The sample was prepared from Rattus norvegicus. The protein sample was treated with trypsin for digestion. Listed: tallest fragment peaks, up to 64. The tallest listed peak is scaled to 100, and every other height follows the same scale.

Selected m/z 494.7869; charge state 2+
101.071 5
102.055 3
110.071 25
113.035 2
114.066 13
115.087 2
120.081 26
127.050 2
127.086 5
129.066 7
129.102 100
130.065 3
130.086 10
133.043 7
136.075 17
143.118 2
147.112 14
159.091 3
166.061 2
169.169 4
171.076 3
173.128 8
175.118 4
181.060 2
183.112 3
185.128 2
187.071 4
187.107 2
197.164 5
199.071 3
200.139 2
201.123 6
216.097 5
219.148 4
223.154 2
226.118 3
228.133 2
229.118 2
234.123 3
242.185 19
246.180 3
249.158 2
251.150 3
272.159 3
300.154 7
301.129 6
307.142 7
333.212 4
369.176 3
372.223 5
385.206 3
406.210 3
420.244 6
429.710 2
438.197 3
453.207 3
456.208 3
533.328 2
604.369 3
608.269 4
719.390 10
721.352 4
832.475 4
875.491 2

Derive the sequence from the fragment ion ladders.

The precursor's neutral mass is 987.559 Da, given m/z 494.7869 and charge 2+.

y series (read from the C-terminus; start 19.018, water plus a proton):
y1 147.112: +128.094 = K
y2 246.180: +99.068 = V
y3 333.212: +87.032 = S
y4 420.244: +87.032 = S
y5 533.328: +113.084 = L/I
y6 604.369: +71.041 = A
y7 719.390: +115.021 = D
y8 832.475: +113.085 = L/I
From the end of the y ladder to the whole peptide (MH+): 156.09 = V with the terminal +57.02

The matching peptide is [Carbamidomethyl]-VLDALSSVK; 987.560 Da is its calculated mass. These steps cannot tell L from I.

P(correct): 0.90
Peaks accounted for: a1 (129.10); y1-NH3 (130.09); y1 (147.11); int. LS-CO (173.13); int. LS-H2O (183.11); int. AL (185.13); int. DA (187.07); int. SV (187.11); int. LS (201.12); int. LD (229.12); a2 (242.19); y2 (246.18); int. ALS (272.16); int. LDA (300.15); y3 (333.21); b3 (385.21); y4 (420.24); y5 (533.33); y6 (604.37); y7 (719.39); y8 (832.48)